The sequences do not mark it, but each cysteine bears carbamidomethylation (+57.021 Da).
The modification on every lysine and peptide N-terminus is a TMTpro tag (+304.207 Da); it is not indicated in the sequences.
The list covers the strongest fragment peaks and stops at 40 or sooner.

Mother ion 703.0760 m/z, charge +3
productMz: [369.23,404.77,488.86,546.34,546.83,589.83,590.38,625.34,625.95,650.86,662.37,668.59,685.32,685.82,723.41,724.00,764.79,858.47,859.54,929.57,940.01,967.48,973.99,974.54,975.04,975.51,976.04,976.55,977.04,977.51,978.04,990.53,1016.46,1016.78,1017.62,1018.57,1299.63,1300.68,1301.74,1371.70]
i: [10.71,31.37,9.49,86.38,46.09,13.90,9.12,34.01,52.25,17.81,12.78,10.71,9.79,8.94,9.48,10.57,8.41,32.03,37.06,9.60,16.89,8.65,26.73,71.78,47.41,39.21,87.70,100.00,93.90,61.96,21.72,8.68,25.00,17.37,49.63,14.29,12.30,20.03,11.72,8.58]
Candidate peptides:
1) KAPADSAPVFGPSVR	0.99
Elemental formula: C83[13C]14H157N21[15N]4O26; Calculated mass: 2106.2083 Da; Explained intensity: 34%; Protein match: fumarylacetoacetase (KY5_4722c, A0A291QD69); Protein positions: 194-208; Organism: Streptomyces formicae; Neutral mass: 2106.206 Da; Order not fixed by the main ion series: P3-A4, P8-V9, F10-V14
Peak labels: 662.37 -> y6; 858.47 -> y8; 929.57 -> y9; 1016.46 -> y10; 1299.63 -> y13; 685.82 -> y14++; 369.23 -> b1++; 404.77 -> b2++; 976.55 -> b4; 488.86 -> b4++; 546.34 -> b5++; 589.83 -> b6++; 625.34 -> b7++; 723.41 -> b9++; 967.48 -> b14++

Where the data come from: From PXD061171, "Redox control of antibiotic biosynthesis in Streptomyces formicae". The origin of the sample is Streptomyces formicae. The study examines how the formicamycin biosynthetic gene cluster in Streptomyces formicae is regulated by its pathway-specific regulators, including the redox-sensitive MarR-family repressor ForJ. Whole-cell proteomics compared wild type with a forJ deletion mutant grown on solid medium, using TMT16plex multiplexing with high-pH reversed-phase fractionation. Experimental condition: material: whole-cell biomass; medium: SFM agar; time: 5 days growth. The protein sample was treated with trypsin for digestion. The instrument was Orbitrap Eclipse, and the fragmentation method was CID. Fragment tolerance: 0.5 m/z.